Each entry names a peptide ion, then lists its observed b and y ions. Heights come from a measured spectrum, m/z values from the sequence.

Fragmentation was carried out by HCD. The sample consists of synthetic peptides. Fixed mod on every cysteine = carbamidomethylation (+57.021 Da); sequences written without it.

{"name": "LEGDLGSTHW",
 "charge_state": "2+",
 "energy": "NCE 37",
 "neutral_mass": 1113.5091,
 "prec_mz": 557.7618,
 "mass_to_charge": [205.097, 243.134, 300.155, 342.156, 415.182, 443.204, 530.236, 587.257, 700.341, 815.368, 872.390, 1001.432],
 "intensity": [12, 48, 5, 100, 8, 18, 12, 45, 31, 9, 51, 20],
 "ann": ["y(1)", "b(2)", "b(3)", "y(2)", "b(4)", "y(3)", "y(4)", "y(5)", "y(6)", "y(7)", "y(8)", "y(9)"]}

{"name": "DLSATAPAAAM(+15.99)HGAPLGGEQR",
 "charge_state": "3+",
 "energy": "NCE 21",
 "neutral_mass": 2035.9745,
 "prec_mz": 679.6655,
 "mass_to_charge": [229.118, 316.150, 378.704, 387.187, 488.235, 559.272, 620.299, 641.298, 655.817, 656.325, 691.336, 739.862, 756.400, 775.381, 825.904, 861.423, 904.939],
 "intensity": [18, 8, 2, 4, 6, 8, 1, 1, 1, 1, 1, 100, 4, 33, 53, 25, 58],
 "ann": ["b(2)", "b(3)", "y(7)++", "b(4)", "b(5)", "b(6)", "y(12)++", "b(14)++", "y(13)++", "b(7)", "y(14)++", "y(15)++", "y(7)", "y(16)++", "y(17)++", "y(18)++", "y(19)++"]}

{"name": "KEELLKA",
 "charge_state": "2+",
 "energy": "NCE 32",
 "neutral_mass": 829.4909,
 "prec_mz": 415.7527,
 "mass_to_charge": [218.150, 258.145, 331.234, 371.229, 387.187, 444.318, 500.271, 573.361, 613.356, 702.403],
 "intensity": [100, 24, 24, 24, 24, 12, 53, 24, 71, 41],
 "ann": ["y(2)", "b(2)", "y(3)", "b(6)++", "b(3)", "y(4)", "b(4)", "y(5)", "b(5)", "y(6)"]}

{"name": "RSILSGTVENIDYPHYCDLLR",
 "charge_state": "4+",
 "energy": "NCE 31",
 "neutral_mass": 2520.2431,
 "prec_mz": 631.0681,
 "mass_to_charge": [175.119, 201.147, 288.203, 357.224, 358.208, 401.287, 470.309, 488.737, 516.314, 537.263, 557.341, 585.828, 614.362, 618.795, 676.309, 715.410, 732.851, 789.872, 814.478, 839.408, 854.393, 943.521, 976.467, 1057.564, 1073.520, 1236.583, 1351.610],
 "intensity": [49, 6, 9, 20, 11, 23, 37, 66, 6, 100, 23, 6, 51, 31, 54, 100, 14, 26, 37, 54, 17, 17, 26, 14, 80, 11, 11],
 "ann": ["y(1)", "y(3)++", "y(2)", "b(3)", "b(7)++", "y(3)", "b(4)", "y(7)++", "y(4)", "y(8)++", "b(5)", "b(11)++", "b(6)", "y(9)++", "y(10)++", "b(7)", "y(11)++", "y(12)++", "b(8)", "y(6)", "y(13)++", "b(9)", "y(7)", "b(10)", "y(8)", "y(9)", "y(10)"]}

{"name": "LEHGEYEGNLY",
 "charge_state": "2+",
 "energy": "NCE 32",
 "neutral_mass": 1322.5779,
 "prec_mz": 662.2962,
 "mass_to_charge": [182.081, 243.134, 295.165, 365.164, 380.193, 429.685, 437.214, 458.196, 515.217, 566.257, 571.759, 729.320, 858.363, 887.378, 915.384, 1029.427, 1142.511],
 "intensity": [44, 2, 20, 2, 18, 5, 8, 4, 8, 32, 6, 33, 35, 2, 34, 100, 12],
 "ann": ["y(1)", "b(2)", "y(2)", "b(6)++", "b(3)", "b(7)++", "b(4)", "b(8)++", "b(9)++", "b(5)", "b(10)++", "b(6)", "b(7)", "y(7)", "b(8)", "b(9)", "b(10)"]}

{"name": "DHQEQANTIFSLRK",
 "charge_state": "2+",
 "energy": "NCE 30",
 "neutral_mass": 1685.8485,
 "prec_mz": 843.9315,
 "mass_to_charge": [147.113, 253.093, 303.214, 381.152, 416.298, 503.330, 510.194, 589.338, 638.253, 650.398, 653.859, 709.290, 717.889, 763.482, 770.879, 786.418, 823.333, 864.530, 924.381, 978.573, 1037.465, 1049.610, 1177.669, 1184.533, 1306.711, 1434.770],
 "intensity": [3, 100, 7, 42, 4, 16, 23, 1, 16, 23, 1, 6, 15, 11, 13, 60, 7, 12, 4, 23, 5, 30, 27, 4, 31, 15],
 "ann": ["y(1)", "b(2)", "y(2)", "b(3)", "y(3)", "y(4)", "b(4)", "y(10)++", "b(5)", "y(5)", "y(11)++", "b(6)", "y(12)++", "y(6)", "b(13)++", "y(13)++", "b(7)", "y(7)", "b(8)", "y(8)", "b(9)", "y(9)", "y(10)", "b(10)", "y(11)", "y(12)"]}

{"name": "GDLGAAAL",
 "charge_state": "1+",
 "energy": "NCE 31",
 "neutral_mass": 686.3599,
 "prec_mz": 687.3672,
 "mass_to_charge": [132.102, 203.139, 274.176, 286.140, 343.161, 414.198, 485.235, 515.319, 556.273],
 "intensity": [17, 26, 11, 25, 36, 79, 100, 14, 43],
 "ann": ["y(1)", "y(2)", "y(3)", "b(3)", "b(4)", "b(5)", "b(6)", "y(6)", "b(7)"]}

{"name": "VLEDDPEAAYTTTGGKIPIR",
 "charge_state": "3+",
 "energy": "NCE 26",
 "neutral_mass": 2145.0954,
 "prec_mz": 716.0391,
 "mass_to_charge": [213.160, 342.202, 385.256, 457.229, 572.256, 603.846, 639.364, 674.883, 739.404, 740.478, 787.930, 845.444, 902.957, 942.573, 967.479, 1024.021, 1043.621, 1206.684, 1277.721],
 "intensity": [33, 6, 8, 5, 6, 5, 6, 8, 5, 3, 68, 17, 41, 3, 100, 10, 6, 5, 3],
 "ann": ["b(2)", "b(3)", "y(3)", "b(4)", "b(5)", "y(11)++", "y(12)++", "y(13)++", "y(14)++", "y(7)", "y(15)++", "y(16)++", "y(17)++", "y(9)", "y(18)++", "y(19)++", "y(10)", "y(11)", "y(12)"]}

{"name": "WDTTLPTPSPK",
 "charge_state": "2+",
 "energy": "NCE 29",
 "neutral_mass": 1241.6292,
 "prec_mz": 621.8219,
 "mass_to_charge": [244.166, 302.114, 313.679, 331.198, 370.221, 403.161, 428.250, 504.209, 529.298, 617.293, 626.351, 739.435, 840.483, 941.530, 1056.557],
 "intensity": [15, 24, 1, 2, 2, 9, 24, 2, 5, 4, 100, 26, 24, 48, 24],
 "ann": ["y(2)", "b(2)", "y(6)++", "y(3)", "y(7)++", "b(3)", "y(4)", "b(4)", "y(5)", "b(5)", "y(6)", "y(7)", "y(8)", "y(9)", "y(10)"]}

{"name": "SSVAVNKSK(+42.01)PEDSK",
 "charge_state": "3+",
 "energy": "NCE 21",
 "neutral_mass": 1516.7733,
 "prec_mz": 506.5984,
 "mass_to_charge": [175.071, 234.145, 274.140, 288.137, 345.177, 444.245, 472.264, 480.753, 537.775, 575.267, 587.309, 622.828, 672.362, 715.878, 832.405, 943.521],
 "intensity": [14, 7, 8, 3, 7, 2, 2, 1, 14, 14, 35, 100, 49, 4, 1, 1],
 "ann": ["b(2)", "y(2)", "b(3)", "y(5)++", "b(4)", "b(5)", "b(9)++", "y(8)++", "y(9)++", "y(5)", "y(10)++", "y(11)++", "y(12)++", "y(13)++", "y(7)", "b(9)"]}

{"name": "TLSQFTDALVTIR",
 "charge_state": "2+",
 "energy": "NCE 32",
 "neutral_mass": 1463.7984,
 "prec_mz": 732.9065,
 "mass_to_charge": [175.119, 215.139, 288.203, 302.171, 389.251, 430.230, 488.319, 577.298, 601.403, 672.440, 787.467, 864.410, 888.515, 1035.583, 1163.642, 1250.674],
 "intensity": [11, 43, 6, 7, 24, 3, 19, 3, 15, 34, 35, 1, 85, 100, 18, 63],
 "ann": ["y(1)", "b(2)", "y(2)", "b(3)", "y(3)", "b(4)", "y(4)", "b(5)", "y(5)", "y(6)", "y(7)", "b(8)", "y(8)", "y(9)", "y(10)", "y(11)"]}

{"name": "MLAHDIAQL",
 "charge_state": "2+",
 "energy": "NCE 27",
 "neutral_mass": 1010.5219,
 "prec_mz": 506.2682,
 "mass_to_charge": [132.102, 245.132, 260.160, 284.631, 316.169, 331.198, 341.173, 376.692, 440.721, 453.228, 568.255, 681.339, 752.376, 880.435],
 "intensity": [40, 8, 13, 4, 2, 3, 10, 11, 7, 8, 43, 70, 100, 40],
 "ann": ["y(1)", "b(2)", "y(2)", "b(5)++", "b(3)", "y(3)", "b(6)++", "b(7)++", "b(8)++", "b(4)", "b(5)", "b(6)", "b(7)", "b(8)"]}

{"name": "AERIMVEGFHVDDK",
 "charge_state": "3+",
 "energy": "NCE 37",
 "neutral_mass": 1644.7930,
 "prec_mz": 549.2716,
 "mass_to_charge": [147.113, 189.087, 201.087, 262.140, 301.160, 307.151, 357.188, 377.167, 380.685, 409.196, 443.726, 470.272, 517.260, 585.790, 601.313, 613.294, 635.324, 692.838, 700.381, 723.364, 750.351, 760.362, 817.384, 829.424, 886.445, 946.427, 1033.514, 1045.495, 1170.572],
 "intensity": [75, 3, 8, 91, 5, 26, 39, 33, 4, 8, 2, 37, 2, 21, 100, 34, 6, 19, 41, 2, 6, 7, 20, 28, 59, 11, 74, 3, 3],
 "ann": ["y(1)", "y(3)++", "b(2)", "y(2)", "b(5)++", "y(5)++", "b(3)", "y(3)", "y(6)++", "y(7)++", "b(8)++", "b(4)", "b(9)++", "b(10)++", "b(5)", "y(5)", "b(11)++", "b(12)++", "b(6)", "y(12)++", "b(13)++", "y(6)", "y(7)", "b(7)", "b(8)", "y(8)", "b(9)", "y(9)", "b(10)"]}